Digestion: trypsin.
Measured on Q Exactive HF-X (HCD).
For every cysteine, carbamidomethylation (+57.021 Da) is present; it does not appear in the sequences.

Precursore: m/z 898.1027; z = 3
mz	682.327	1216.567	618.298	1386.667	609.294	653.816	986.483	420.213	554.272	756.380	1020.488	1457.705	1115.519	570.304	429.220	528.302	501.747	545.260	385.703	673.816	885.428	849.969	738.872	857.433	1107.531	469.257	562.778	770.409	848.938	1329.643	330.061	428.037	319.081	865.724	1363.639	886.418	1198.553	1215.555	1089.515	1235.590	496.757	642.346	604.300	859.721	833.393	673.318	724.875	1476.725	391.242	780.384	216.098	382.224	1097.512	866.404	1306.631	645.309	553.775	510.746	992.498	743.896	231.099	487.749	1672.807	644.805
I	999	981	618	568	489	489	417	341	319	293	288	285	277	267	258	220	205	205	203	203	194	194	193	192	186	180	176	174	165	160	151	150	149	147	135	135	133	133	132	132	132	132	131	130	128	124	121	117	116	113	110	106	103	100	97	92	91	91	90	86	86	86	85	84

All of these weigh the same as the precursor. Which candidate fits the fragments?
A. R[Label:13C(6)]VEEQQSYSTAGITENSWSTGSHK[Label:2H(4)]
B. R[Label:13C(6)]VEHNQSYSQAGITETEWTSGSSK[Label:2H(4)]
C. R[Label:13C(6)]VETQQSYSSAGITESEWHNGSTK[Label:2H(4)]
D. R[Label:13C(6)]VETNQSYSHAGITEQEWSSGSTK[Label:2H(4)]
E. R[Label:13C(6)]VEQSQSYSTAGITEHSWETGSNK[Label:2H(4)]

B.

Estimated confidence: 0.99
Ion assignments:
y4: 382.224
y5: 469.257
y6: 570.304
y7: 756.380
y8: 885.428
y9: 986.483
y10: 1115.519
y11: 1216.567
y12: 1329.643
y13: 1386.667
y14: 1457.705
y16: 1672.807
b3: 391.242
b4: 528.302
b5: 642.346
b6: 770.409
b6 2+: 385.703
b7: 857.433
b7 2+: 429.220
b8: 1020.488
b8 2+: 510.746
b9: 1107.531
b9 2+: 554.272
b10: 1235.590
b10 2+: 618.298
b11: 1306.631
b11 2+: 653.816
b12: 1363.639
b12 2+: 682.327
b13: 1476.725
b13 2+: 738.872
y10-H2O: 1097.512
y11-H2O: 1198.553
b7-H2O 2+: 420.213
b8-H2O 2+: 501.747
b9-H2O: 1089.515
b9-H2O 2+: 545.260
b10-H2O 2+: 609.294
b11-H2O 2+: 644.805
b11-NH3 2+: 645.309
b12-H2O 2+: 673.318
b12-NH3 2+: 673.816
b14-H2O 2+: 780.384
a8: 992.498
int QS: 216.098
int TE: 231.099